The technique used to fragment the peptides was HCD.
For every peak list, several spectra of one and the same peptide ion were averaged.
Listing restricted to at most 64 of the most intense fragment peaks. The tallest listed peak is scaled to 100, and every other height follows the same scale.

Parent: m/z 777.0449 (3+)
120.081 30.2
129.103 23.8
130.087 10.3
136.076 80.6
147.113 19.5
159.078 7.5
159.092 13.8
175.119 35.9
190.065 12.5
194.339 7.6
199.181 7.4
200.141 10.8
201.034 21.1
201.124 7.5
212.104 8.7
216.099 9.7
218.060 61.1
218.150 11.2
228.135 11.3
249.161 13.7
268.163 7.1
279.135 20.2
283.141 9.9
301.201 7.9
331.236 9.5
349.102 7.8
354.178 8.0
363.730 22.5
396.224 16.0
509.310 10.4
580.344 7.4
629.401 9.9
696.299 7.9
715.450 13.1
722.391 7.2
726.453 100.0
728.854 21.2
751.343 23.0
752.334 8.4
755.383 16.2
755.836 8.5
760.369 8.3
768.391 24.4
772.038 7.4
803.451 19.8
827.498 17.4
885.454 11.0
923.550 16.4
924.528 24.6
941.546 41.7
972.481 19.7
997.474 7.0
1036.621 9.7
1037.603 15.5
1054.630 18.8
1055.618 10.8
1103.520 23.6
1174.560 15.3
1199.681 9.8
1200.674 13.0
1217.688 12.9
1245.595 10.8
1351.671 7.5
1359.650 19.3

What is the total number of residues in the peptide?
Residue count: 21.

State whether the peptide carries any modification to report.
Yes, record carbamidomethylation on C2.

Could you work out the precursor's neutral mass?
The calculation (m/z − 1.00728) × 3 returns 2328.113 Da.

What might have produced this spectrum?
GC[Carbamidomethyl]MSAEEFSLYLNTPGLQLAK
Estimated confidence: 99%

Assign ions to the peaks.
- immonium F, 120.08
- y1-H2O, 129.10
- y1-NH3, 130.09
- immonium Y, 136.08
- y1, 147.11
- internal SA, 159.08
- a2, 190.07
- y2-H2O, 200.14
- y2-NH3, 201.12
- internal NT, 216.10
- b2, 218.06
- y2, 218.15
- internal LN, 228.14
- internal PGL, 268.16
- y3, 331.24
- b3, 349.10
- y7++, 363.73
- internal PGLQ, 396.22
- internal PGLQL, 509.31
- internal PGLQLA, 580.34
- y6, 629.40
- y7, 726.45
- y8, 827.50
- y9-NH3, 924.53
- y9, 941.55
- y10-H2O, 1036.62
- y10-NH3, 1037.60
- y10, 1054.63
- y10 M+1, 1055.62
- y11-H2O, 1199.68
- y11-NH3, 1200.67
- y11, 1217.69

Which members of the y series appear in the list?
y1, y2, y3, y6, y7, y8, y9, y10 and y11.

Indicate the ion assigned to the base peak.
The peak at m/z 726.453 is assigned to y7, which represents the last 7 residues (PGLQLAK), charge 1+.